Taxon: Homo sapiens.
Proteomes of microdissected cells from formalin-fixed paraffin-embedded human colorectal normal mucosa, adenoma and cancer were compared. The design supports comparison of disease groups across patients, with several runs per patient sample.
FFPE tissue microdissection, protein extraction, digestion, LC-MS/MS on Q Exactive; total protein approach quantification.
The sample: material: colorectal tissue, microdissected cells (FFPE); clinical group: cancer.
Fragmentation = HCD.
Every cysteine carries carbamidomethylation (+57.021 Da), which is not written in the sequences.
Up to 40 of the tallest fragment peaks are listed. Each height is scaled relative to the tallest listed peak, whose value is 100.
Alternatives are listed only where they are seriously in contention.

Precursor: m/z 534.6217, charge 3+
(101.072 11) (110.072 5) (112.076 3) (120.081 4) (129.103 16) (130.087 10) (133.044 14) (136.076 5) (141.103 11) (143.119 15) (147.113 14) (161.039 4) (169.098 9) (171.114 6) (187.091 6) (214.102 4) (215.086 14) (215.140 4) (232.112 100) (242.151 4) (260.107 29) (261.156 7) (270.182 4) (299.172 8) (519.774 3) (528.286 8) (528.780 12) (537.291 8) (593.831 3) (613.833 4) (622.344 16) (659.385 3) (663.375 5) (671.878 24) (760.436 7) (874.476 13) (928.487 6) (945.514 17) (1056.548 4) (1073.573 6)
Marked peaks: immonium Q 101.072 | y(1)-H2O 129.103 | y(1)-NH3 130.087 | a(1) 133.044 | internal GI-CO 143.119 | y(1) 147.113 | internal GI 171.114 | a(2) 232.112 | internal IQ 242.151 | b(2) 260.107 | y(2) 261.156 | internal VGI 270.182 | internal GIQ 299.172 | y(9)-H2O++ 528.286 | y(9)-NH3++ 528.780 | y(9)++ 537.291 | y(10)++ 593.831 | y(11)-NH3++ 613.833 | y(11)++ 622.344 | y(5) 659.385 | y(12)++ 671.878 | y(6) 760.436 | y(7) 874.476 | y(8)-NH3 928.487 | y(8) 945.514 | y(9)-NH3 1056.548 | y(9) 1073.573
ID: CVVGIQANTERINK
ID confidence: 99%
Formula: C66H116N22O22S | Theoretical neutral mass: 1600.8355 Da | Bonds covered: 10 of 13 | Taxon: Homo sapiens | Measured neutral mass: 1600.843 Da | Residues whose order the peaks leave open: C1-V2, E10-I12